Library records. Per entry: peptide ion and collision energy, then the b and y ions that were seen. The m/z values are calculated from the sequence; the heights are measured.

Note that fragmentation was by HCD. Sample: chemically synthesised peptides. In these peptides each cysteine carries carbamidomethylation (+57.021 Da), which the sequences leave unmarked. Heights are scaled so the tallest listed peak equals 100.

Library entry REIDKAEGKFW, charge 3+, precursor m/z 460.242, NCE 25
205.097:29 y_1
286.151:6 b_2
321.682:4 b_5^2+
352.166:19 y_2
357.201:35 b_6^2+
369.184:14 y_6^2+
399.235:14 b_3
421.722:17 b_7^2+
433.232:19 y_7^2+
450.233:3 b_8^2+
480.261:3 y_3
490.745:2 y_8^2+
514.262:100 b_4
537.282:36 y_4
547.287:2 y_9^2+
587.814:64 b_10^2+
611.809:1 y_10^2+
642.357:38 b_5
666.325:34 y_5
713.394:3 b_6
737.362:27 y_6
842.437:2 b_7
899.458:1 b_8

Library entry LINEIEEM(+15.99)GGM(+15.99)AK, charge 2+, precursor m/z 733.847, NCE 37
147.113:14 y_1
218.150:23 y_2
227.175:100 b_2
313.635:2 y_6^2+
341.218:69 b_3
365.185:18 y_3
378.157:1 y_7^2+
422.207:20 y_4
470.261:39 b_4
479.228:56 y_5
583.345:2 b_5
626.264:25 y_6
755.306:23 y_7
884.349:35 y_8
997.433:17 y_9
1045.487:2 b_9
1126.475:4 y_10
1240.518:7 y_11

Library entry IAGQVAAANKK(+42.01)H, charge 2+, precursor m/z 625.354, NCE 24
156.077:44 y_1
185.128:13 b_2
326.182:8 y_2
370.208:32 b_4
440.754:4 y_8^2+
454.277:4 y_3
469.277:30 b_5
533.294:69 y_10^2+
540.314:15 b_6
568.320:17 y_4
568.812:31 y_11^2+
611.351:6 b_7
639.357:25 y_5
710.394:41 y_6
781.432:100 y_7
880.500:50 y_8
1065.580:5 y_10
1094.632:35 b_11